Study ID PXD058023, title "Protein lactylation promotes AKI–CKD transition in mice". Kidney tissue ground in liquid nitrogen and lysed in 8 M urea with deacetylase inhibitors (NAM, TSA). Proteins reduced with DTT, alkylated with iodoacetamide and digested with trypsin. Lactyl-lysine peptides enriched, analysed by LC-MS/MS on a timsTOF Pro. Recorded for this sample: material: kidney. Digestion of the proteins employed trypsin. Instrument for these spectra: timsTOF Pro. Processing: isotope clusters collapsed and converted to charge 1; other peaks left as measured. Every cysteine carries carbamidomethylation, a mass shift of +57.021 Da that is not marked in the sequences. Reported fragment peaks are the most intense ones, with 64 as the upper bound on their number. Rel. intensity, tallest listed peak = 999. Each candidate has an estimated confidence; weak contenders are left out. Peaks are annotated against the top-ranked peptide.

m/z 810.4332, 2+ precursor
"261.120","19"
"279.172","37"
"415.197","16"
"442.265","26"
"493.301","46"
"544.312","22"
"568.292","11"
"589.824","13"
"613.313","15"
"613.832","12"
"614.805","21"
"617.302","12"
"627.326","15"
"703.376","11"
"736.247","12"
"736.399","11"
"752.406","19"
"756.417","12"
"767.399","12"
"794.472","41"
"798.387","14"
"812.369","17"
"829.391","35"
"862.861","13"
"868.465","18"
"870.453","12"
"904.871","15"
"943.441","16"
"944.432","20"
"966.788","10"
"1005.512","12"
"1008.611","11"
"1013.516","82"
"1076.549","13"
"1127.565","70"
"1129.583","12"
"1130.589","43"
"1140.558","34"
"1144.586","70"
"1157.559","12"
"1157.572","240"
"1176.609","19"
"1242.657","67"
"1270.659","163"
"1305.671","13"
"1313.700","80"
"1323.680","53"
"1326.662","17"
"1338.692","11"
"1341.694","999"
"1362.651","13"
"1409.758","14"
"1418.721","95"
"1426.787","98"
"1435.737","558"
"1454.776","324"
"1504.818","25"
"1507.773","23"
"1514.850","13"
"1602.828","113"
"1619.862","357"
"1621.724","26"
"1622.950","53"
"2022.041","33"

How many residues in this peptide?
Residues: 13.

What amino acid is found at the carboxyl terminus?
F, phenylalanine.

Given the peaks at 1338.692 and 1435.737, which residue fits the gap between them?
Measured gap 97.045 versus residue mass 97.053: a match to proline (P).

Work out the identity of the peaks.
279.172 y2+, 493.301 y3+, 868.465 y6+, 1005.512 y7+, 1076.549 y8+, 1338.692 y10+, 1435.737 y11+, 544.312 b5+, 752.406 b7+, 1013.516 b9+, 1127.565 b10+, 1341.694 b11+, 1454.776 b12+, 1418.721 y11-NH3+, 1323.680 b11-H2O+, 1313.700 a11+, 1426.787 a12+, 1619.862 parent+, 442.265 int NK(hib)L

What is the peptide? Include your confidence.
IAPYVAHNFNK(hib)LF (fairly confident, 90%)